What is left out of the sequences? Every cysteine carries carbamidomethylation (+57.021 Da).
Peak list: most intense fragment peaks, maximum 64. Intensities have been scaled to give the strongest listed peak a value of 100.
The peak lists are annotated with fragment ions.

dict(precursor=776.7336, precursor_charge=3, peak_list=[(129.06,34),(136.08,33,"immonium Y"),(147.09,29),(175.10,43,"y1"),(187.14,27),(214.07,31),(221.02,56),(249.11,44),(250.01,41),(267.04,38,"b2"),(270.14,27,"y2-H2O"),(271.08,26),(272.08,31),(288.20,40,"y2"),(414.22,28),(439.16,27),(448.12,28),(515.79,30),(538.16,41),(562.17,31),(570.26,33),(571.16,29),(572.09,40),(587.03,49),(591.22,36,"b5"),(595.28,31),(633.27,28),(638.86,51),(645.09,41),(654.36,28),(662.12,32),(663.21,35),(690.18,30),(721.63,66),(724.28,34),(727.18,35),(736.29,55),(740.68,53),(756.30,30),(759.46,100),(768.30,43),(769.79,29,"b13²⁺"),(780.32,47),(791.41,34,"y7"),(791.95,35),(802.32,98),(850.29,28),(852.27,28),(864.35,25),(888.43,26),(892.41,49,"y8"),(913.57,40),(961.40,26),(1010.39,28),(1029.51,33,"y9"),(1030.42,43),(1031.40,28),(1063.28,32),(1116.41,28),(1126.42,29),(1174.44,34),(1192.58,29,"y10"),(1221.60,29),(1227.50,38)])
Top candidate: EHPNINGFINYHTFSGVILR (probable)
Mods: none
Precursor error: -0.9 ppm
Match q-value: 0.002
Protein match: Peptidase M14, carboxypeptidase A (Tery_2921, Q110I7)
Residues: 254-273

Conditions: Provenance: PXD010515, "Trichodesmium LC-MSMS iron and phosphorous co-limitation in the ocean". The sample is from Trichodesmium erythraeum IMS101. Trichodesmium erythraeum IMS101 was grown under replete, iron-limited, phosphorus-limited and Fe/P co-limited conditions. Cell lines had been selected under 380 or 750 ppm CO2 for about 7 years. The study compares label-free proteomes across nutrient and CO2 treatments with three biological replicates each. Conditions of this sample: strain: IMS101. The protein sample was treated with trypsin for digestion. The peptides were measured on Orbitrap Fusion. MS2 resolution: low (0.5 m/z tolerance).